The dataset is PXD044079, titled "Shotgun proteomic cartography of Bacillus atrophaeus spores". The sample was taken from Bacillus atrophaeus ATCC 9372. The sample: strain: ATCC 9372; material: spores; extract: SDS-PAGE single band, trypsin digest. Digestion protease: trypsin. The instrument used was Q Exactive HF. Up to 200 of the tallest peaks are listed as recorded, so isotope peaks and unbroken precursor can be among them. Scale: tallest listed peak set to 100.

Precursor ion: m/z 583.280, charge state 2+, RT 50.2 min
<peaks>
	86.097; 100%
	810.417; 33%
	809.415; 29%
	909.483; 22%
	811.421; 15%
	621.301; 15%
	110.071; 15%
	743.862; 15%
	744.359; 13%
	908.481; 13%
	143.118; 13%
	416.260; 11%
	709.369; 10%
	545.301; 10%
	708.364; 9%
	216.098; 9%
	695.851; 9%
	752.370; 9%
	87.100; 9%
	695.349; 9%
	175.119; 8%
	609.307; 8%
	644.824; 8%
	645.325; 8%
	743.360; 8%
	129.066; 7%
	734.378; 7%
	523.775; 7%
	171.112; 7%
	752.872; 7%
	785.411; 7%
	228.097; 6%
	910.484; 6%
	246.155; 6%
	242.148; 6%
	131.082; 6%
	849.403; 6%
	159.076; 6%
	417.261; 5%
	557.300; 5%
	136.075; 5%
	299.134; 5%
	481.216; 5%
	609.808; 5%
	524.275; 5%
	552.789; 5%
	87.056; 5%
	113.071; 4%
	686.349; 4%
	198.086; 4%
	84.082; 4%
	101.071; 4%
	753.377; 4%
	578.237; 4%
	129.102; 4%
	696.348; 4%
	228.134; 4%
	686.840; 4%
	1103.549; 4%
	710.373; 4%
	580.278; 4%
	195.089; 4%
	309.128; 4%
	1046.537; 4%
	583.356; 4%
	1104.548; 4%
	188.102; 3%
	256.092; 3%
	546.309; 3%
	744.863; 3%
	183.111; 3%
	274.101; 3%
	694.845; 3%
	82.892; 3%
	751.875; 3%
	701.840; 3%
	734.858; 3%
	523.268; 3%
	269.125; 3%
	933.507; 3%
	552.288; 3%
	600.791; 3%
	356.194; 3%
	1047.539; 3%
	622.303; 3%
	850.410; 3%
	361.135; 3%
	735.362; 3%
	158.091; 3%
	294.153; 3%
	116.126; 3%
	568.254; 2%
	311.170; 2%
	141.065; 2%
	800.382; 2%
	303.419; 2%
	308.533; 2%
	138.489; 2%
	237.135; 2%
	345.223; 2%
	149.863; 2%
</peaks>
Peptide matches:
- ASSADIDLM[Oxidation]AR [99%]
Matched intensity: 29%
Bonds covered: 6 of 10
Source protein: Cell wall hydrolase (BATR1942_19960, A0ABM5M444)
Protein positions: 6-16
Residues the ladder does not order: A1-S2, S3-A4, D7-M9
Fragment assignments:
imm L/I 86.097
imm L/I 13C 87.100
a2 131.082
b2-H2O 141.065
y1-NH3 158.091
b2 159.076
y1 175.119
b3-H2O 228.097
y2 246.155
internal SAD-H2O 256.092
internal SAD 274.101
b4-H2O 299.134
internal SSAD 361.135
y5-CH4SO 557.300
y5 621.301
y5 13C 622.303
y6 734.378
y7-CH4SO 785.411
y7 849.403
y7 13C 850.410
Probable co-eluting peptide: AGLNTANGHVTYEAVAR (3+, m/z 581.96): b2 129.066, b3 242.148, y3 345.223, b4 356.194, y4 416.260, y5 545.301, y6 708.364, y7 809.415, y8 908.481